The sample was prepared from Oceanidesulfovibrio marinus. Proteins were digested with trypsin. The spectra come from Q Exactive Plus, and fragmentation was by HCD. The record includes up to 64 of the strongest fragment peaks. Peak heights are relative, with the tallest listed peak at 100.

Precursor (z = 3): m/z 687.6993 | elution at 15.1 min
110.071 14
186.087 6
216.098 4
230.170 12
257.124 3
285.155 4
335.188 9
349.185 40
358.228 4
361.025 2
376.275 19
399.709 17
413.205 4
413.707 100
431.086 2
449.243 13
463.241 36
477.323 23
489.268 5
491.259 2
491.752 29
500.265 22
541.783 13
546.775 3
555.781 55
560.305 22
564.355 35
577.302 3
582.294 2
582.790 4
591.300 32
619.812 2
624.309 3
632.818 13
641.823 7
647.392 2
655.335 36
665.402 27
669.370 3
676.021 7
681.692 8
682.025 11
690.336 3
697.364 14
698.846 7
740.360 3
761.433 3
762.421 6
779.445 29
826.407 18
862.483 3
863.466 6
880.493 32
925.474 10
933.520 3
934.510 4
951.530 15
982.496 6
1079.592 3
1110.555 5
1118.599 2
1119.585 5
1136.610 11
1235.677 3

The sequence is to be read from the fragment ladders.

The precursor's neutral mass is 2060.076 Da, given m/z 687.6993 and charge 3+.

y-ion ladder, read starting at the C-terminus, from H2O plus a proton (19.018):
y1 376.275: +357.257 = K(+229.16)
y2 477.323: +101.048 = T
y3 564.355: +87.032 = S
y4 665.402: +101.047 = T
y5 779.445: +114.043 = N
y6 880.493: +101.048 = T
y7 951.530: +71.037 = A
y8 1079.592: +128.062 = Q
y9 1136.610: +57.018 = G
y10 1235.677: +99.067 = V
End of the y ladder to MH+: 825.41 = residues left unassigned

b series, reading in from the N-terminus, initial value a proton (1.007):
b1 358.228: +357.221 = Q with the terminal +229.16
b2 489.268: +131.040 = M
b3 560.305: +71.037 = A
b4 697.364: +137.059 = H
b5 826.407: +129.043 = E
b6 925.474: +99.067 = V
b7 982.496: +57.022 = G
b8 1110.555: +128.059 = Q

The peptide assignment is [+229.1629]-QMAHEVGQATNTSTK[+229.1629], for which the calculated mass is 2060.073 Da.

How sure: near certain
Ion assignments:
110.071,H immonium
186.087,int(GQ)
216.098,int(TN)
230.170,whole tag
257.124,int(GQA)
285.155,int(VGQ)
349.185,b4++
358.228,b1
376.275,y1
413.707,b5++
463.241,b6++
477.323,y2
489.268,b2
491.752,b7++
546.775,b8-H2O++
555.781,b8++
560.305,b3
564.355,y3
582.294,b9-H2O++
582.790,b9-NH3++
591.300,b9++
632.818,b10-H2O++
641.823,b10++
647.392,y4-H2O
665.402,y4
669.370,a4
681.692,precursor-H2O+++
682.025,precursor-NH3+++
690.336,b11-NH3++
697.364,b4
698.846,b11++
740.360,b12-H2O++
761.433,y5-H2O
762.421,y5-NH3
779.445,y5
826.407,b5
862.483,y6-H2O
863.466,y6-NH3
880.493,y6
925.474,b6
933.520,y7-H2O
934.510,y7-NH3
951.530,y7
982.496,b7
1079.592,y8
1110.555,b8
1118.599,y9-H2O
1119.585,y9-NH3
1136.610,y9
1235.677,y10